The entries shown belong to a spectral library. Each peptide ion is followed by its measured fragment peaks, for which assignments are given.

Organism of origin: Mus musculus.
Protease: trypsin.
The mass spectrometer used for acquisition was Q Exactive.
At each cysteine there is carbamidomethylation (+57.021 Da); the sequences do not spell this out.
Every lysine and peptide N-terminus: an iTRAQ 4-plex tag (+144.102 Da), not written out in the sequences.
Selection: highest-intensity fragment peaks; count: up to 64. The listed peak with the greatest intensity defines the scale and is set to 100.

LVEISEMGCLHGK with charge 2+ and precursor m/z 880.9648
110.071 24 immonium H
120.081 8
126.055 4
133.043 5 immonium C(cam)
136.076 7
138.055 6
145.109 69 intact tag
149.610 5
149.621 7
149.643 5
159.092 8
175.119 11
213.098 5
217.082 4 int. SE
228.182 9
229.118 5 int. VE
230.113 4
230.198 26 a1
232.141 4
258.193 70 b1
291.215 46 y1
308.171 4 int. LHG
312.155 4
329.266 6 a2
348.236 99 y2
356.279 4
357.262 27 b2
388.267 5
404.299 5
420.257 4
440.207 4
458.309 17 a3
478.256 4
484.295 4
485.295 73 y3
486.304 100 b3
533.342 4
551.367 5
563.341 6
571.393 6 a4
598.379 17 y4
599.390 21 b4
668.411 11 b5-H2O
686.421 7 b5
689.871 4
696.417 5
758.409 7 y5
762.412 4
785.491 5
787.322 4
797.457 7 b6-H2O
815.437 24 y6
840.424 4
840.923 5
857.449 6
946.472 18 y7
1075.512 8 y8
1144.532 4 y9-H2O
1162.548 30 y9
1177.697 5
1275.632 10 y10
1404.680 9 y11
1503.736 5 y12
1616.829 8
Est. probability: 99%

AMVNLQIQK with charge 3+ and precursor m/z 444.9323
101.071 7 immonium Q
110.071 5
120.081 3
129.066 2
131.118 4
145.108 18 intact tag
149.045 3
159.092 3
175.119 3
183.113 6
188.151 4 a1
196.145 3
197.129 7
201.135 2
201.627 4 y2-NH3++
214.156 2 int. LQ-CO
216.146 13 b1
225.124 2
228.182 6
242.150 5 int. LQ
244.178 3
246.157 4
246.193 3
259.189 3
274.152 8
291.215 60 y1
301.200 3
319.192 4 a2
321.707 3
323.213 4
341.018 11
343.246 7
347.187 44 b2
348.236 21
359.029 8
365.757 3
373.220 3 y8+++
379.755 2
387.236 2
388.268 11
401.264 19 y2-H2O
402.246 51 y2-NH3
414.284 3
418.260 12 a3
419.274 25 y2
428.335 2
447.304 3
456.331 13
458.797 2
497.321 2
504.328 3
515.276 3
532.305 7 a4
532.358 31 y3
558.295 4
559.297 4
560.299 100 b4
569.415 2
643.391 14 y4-NH3
645.385 3 a5
673.383 15 b5
690.410 2
744.406 3
801.440 3 b6
Est. probability: 90%

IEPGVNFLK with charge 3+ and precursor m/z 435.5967
110.071 2
120.081 46 immonium F
129.102 2
130.065 2
136.076 3
145.108 13 intact tag
155.082 2 int. PG
175.087 2
175.119 4
189.102 1
209.092 2
214.119 1 int. VN
217.097 4
228.182 3
230.198 5 a1
233.165 4
234.124 10 int. NF-CO
245.092 3
246.193 6
254.150 1 int. PGV
255.145 2
258.193 11 b1
262.119 2 int. NF
271.143 3
272.171 1
274.189 1 y1-NH3
281.180 1
289.212 4
291.215 100 y1
301.199 3
313.155 2
316.165 1
316.182 4
337.187 2
340.217 1
359.241 3 a2
368.193 5 int. PGVN
385.232 2
386.234 2
387.236 41 b2
402.212 2
402.295 2
404.299 52 y2
428.299 2
445.232 3
454.279 4
461.321 2
470.240 1
484.289 6 b3
513.316 2 a4
516.294 6
523.300 3 b4-H2O
539.307 3
540.309 3
541.311 74 b4
542.351 1
551.368 13 y3
561.353 1
589.296 1
612.384 7 a5
640.380 11 b5
648.385 6 y4-NH3
665.412 6 y4
754.423 8 b6
Est. probability: 99%

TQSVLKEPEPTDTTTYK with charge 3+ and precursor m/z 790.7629
136.076 9 immonium Y
145.109 67 intact tag
171.113 9 int. PT-CO
199.108 15 int. PT
218.162 40 a1
227.103 14 int. EP
228.182 33
230.114 15
246.157 31 b1
273.168 18
291.215 100 y1
296.124 10 int. PTD-H2O
299.135 9
301.199 27
314.134 21 int. PTD
374.215 40 b2
386.288 9 int. LK
397.171 9
398.203 9
402.246 27 int. KE
414.283 8
415.182 9 int. PTDT
429.258 19
430.240 17
433.254 9 a3
443.237 34 b3-H2O
445.289 9
454.278 84 y2
459.306 14
461.248 33 b3
473.302 28 b6++
515.332 16 int. LKE
523.826 19
530.306 13
532.321 14 a4
537.824 44 b7++
542.306 38 b4-H2O
555.326 51 y3
560.316 30 b4
572.389 12 int. SVLK
574.333 17
586.352 9 b8++
628.339 8 int. KEPE
636.874 9
650.872 16 b9++
655.387 20 b5-H2O
656.374 29 y4
673.397 30 b5
683.422 9
700.447 11
701.434 15
741.430 10
757.422 51 y5
801.495 34
829.490 10
872.450 20 y6
902.543 9
930.539 28
945.599 14 b6
973.496 15 y7
1052.538 9 y8-H2O
1070.549 51 y8
1074.641 14 b7
1296.646 22 y10
Est. probability: 99%